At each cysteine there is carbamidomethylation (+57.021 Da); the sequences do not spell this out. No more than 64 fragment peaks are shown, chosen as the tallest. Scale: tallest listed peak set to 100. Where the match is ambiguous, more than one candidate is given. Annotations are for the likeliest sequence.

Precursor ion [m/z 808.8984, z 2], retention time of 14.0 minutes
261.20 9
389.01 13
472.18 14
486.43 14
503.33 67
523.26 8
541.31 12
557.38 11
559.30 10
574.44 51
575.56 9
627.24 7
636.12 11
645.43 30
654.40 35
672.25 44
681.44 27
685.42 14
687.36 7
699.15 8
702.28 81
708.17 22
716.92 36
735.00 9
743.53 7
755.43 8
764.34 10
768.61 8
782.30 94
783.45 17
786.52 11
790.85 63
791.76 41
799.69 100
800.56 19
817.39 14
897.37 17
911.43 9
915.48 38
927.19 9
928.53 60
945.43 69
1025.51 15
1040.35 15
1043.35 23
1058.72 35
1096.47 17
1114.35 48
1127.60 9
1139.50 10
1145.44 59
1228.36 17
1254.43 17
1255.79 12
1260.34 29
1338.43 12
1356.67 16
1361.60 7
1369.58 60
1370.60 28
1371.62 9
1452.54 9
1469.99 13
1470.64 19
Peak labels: prec-H2O(2+) (799.69), b8-H2O (782.30), y7 (702.28), y9 (945.43), y4 (503.33), y11 (1145.44), y5 (574.44), b12 (1114.35), b7 (672.25), b9 (915.48), y14(2+) (716.92), b7-H2O (654.40), y10 (1058.72), y6 (645.43), y12 (1260.34), y13(2+) (681.44), b11 (1043.35), b15 (1470.64), b13 (1228.36), b9-H2O (897.37), b12-H2O (1096.47), b14 (1356.67), b11-H2O (1025.51), y7-NH3 (685.42), y8 (817.39), b5 (472.18), y3 (389.01), b6-H2O (541.31), y5-NH3 (557.38), b6 (559.30), b15-H2O (1452.54), y5 13C (575.56), y11-H2O (1127.60), y2 (261.20), y15-H2O(2+) (743.53), y6-H2O (627.24), y13 (1361.60)
Proposed sequence: IAATDSLQN[Deamidated]GAANQNK
Probability: 0.99
Molecular formula: C65H109N21O27
Calculated mass: 1615.7802 Da
Share of listed intensity explained: 69%
Bond coverage: 14 of 15
Residues the ladder does not order: I1-A2

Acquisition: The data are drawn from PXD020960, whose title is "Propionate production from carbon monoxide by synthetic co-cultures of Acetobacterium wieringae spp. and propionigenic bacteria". Species in the dataset: Acetobacterium wieringae and Anaerotignum neopropionicum DSM 3847. Sample conditions: strain: Acetobacterium wieringae strain JM + Anaerotignum neopropionicum DSM 3847; material: cell pellet; treatment: carbon monoxide with 20 mM acetate; medium: basal medium with 1 mM formate, 0.1 g/L yeast extract, 20 mM acetate, CO/N2/CO2 (50:30:20) headspace; time: day 4; extract: SDS lysate, in-gel trypsin digest; fraction: gel slice 1. Enzyme used for proteolysis: trypsin. The instrument in this experiment was LTQ Orbitrap; ions were fragmented by CID. Fragment masses are of low resolution, good to about 0.5 m/z.